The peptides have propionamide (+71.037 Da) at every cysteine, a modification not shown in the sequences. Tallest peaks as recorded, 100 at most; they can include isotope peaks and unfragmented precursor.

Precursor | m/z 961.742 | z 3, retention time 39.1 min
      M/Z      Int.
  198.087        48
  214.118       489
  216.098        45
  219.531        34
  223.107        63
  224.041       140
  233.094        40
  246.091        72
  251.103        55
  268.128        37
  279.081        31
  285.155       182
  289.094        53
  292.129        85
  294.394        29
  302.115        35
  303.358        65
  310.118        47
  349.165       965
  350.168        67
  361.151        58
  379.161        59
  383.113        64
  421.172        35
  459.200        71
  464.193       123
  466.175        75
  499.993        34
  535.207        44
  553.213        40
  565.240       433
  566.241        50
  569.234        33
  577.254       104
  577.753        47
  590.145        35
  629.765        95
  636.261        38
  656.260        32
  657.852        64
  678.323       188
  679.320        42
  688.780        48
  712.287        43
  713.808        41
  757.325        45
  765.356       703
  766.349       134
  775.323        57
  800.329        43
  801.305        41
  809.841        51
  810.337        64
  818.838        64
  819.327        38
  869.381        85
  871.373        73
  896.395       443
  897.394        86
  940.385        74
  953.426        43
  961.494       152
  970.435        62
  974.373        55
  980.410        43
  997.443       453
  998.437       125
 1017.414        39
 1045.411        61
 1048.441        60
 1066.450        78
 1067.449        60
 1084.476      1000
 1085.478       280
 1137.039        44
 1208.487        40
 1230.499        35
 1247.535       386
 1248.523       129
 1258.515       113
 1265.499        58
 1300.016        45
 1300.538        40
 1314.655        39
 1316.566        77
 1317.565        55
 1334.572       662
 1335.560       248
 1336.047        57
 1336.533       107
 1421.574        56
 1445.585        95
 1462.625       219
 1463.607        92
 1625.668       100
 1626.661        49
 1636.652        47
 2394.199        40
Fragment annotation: 349.17 -> y2 +CR; 464.19 -> y3 +D; 565.24 -> y4 +T; 678.32 -> y5 +I; 765.36 -> y6 +S; 896.40 -> y7 +M; 997.44 -> y8 +T; 1247.54 -> y10 +YS; 1334.57 -> y11 +S; 1462.63 -> y12 +Q; 1625.67 -> y13 +Y; 1300.02 -> y21(2+); 214.12 -> b2 +NV; 285.16 -> b3 +A; 459.20 -> b4 +C; 869.38 -> b8; 970.44 -> b9 +T; 1084.48 -> b10 +N; 1258.52 -> b11 +C; 629.77 -> b11(2+); 1421.57 -> b12 +Y; 775.32 -> b13(2+) +Q; 1636.65 -> b14 +S; 818.84 -> b14(2+); 980.41 -> y8-NH3; 1066.45 -> y9-H2O; 1230.50 -> y10-NH3; 1316.57 -> y11-H2O; 1445.59 -> y12-NH3; 268.13 -> b3-NH3; 953.43 -> b9-NH3; 809.84 -> b14-H2O(2+); 810.34 -> b14-NH3(2+); 198.09 -> internal TN-H2O; 216.10 -> internal TN; 223.11 -> internal SY-CO; 233.09 -> internal TM; 246.09 -> internal AC; 251.10 -> internal SY; 289.09 -> internal NC; 292.13 -> internal YQ; 361.15 -> internal YQS-H2O; 379.16 -> internal YQS; 466.18 -> internal CYQ; 350.17 -> y2 isotope; 566.24 -> y4 isotope; 897.39 -> y7 isotope; 1067.45 -> y9-H2O isotope; 1085.48 -> b10 isotope; 1317.57 -> y11-H2O isotope; 1626.66 -> y13 isotope
Best hit: NVACKN(-nh3)GQTNCYQSYSTMSITDCR
Estimated confidence: about even
Competing matches: NVACKNGQ(-nh3)TNCYQSYSTMSITDCR (less likely)
Measured neutral mass: 2882.204 Da

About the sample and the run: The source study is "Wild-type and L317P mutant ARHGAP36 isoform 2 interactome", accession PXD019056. The sample derives from Mus musculus. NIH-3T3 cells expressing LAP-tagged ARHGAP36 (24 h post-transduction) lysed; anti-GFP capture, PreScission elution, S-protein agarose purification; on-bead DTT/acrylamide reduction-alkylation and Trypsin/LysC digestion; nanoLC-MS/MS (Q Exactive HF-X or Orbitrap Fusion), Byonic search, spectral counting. Experimental condition: strain: NIH-3T3; material: fibroblast cells; treatment: retroviral transduction of ARHGAP36-LAP; time: 24 hours after transduction; medium: DMEM with 10% calf serum; extract: LAP tandem affinity purification (anti-GFP and S-protein beads), on-bead digest. Cleaved with trypsin.